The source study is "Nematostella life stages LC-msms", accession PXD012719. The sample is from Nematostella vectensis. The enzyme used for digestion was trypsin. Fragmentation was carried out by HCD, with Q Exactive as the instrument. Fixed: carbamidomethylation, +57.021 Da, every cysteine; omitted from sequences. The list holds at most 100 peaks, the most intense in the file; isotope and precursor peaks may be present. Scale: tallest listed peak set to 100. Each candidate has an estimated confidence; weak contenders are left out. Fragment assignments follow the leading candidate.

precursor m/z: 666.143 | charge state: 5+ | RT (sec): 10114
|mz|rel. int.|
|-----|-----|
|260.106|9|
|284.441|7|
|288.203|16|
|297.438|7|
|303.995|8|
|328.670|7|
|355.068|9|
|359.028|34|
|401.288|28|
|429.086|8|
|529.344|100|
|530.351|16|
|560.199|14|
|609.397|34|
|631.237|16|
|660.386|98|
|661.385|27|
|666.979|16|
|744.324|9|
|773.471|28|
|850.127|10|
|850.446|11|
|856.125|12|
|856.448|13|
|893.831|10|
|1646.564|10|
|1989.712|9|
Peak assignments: 288.20 y2+, 401.29 y3+, 529.34 y4+, 660.39 y5+, 773.47 y6+, 560.20 b5-H2O+, 631.24 b6-H2O+, 744.32 b7-H2O+, 260.11 internal MQ, 530.35 y4+ isotope, 661.39 y5+ isotope
Shortlist:
- EAFDDAIAVLDNLKDESYKDSTLIMQLLR [60%]